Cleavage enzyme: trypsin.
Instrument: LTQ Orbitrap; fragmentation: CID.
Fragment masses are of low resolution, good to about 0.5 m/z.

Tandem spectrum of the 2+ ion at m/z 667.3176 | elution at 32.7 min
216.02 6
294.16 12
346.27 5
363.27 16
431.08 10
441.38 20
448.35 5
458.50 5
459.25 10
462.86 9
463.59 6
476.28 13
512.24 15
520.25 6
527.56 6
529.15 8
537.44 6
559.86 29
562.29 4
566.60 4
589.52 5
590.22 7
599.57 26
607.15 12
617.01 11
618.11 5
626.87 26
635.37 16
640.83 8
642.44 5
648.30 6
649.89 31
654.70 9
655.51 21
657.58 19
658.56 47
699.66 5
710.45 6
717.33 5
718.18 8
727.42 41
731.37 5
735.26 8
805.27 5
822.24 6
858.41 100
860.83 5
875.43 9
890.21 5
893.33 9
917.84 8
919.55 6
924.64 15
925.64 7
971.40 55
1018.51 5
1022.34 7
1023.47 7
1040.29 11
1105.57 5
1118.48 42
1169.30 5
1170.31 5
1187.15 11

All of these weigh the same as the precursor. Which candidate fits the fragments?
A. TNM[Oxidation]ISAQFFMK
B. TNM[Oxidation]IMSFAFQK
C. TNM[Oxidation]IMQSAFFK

Best fit: C
The number of matched b and y ions is 9 for A, 12 for B and 19 for C.

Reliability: secure, 99%
Peak labels:
- 216.02: b(2)
- 294.16: y(2)
- 346.27: b(3)-NH3
- 363.27: b(3)
- 441.38: y(3)
- 459.25: b(4)-NH3
- 476.28: b(4)
- 512.24: y(4)
- 559.86: y(9)++
- 590.22: b(5)-NH3
- 607.15: b(5)
- 617.01: y(10)++
- 658.56: parent-H2O++
- 710.45: y(6)-NH3
- 717.33: b(6)-H2O
- 718.18: b(6)-NH3
- 727.42: y(6)
- 735.26: b(6)
- 805.27: b(7)-NH3
- 822.24: b(7)
- 858.41: y(7)
- 875.43: b(8)-H2O
- 893.33: b(8)
- 971.40: y(8)
- 1022.34: b(9)-H2O
- 1040.29: b(9)
- 1118.48: y(9)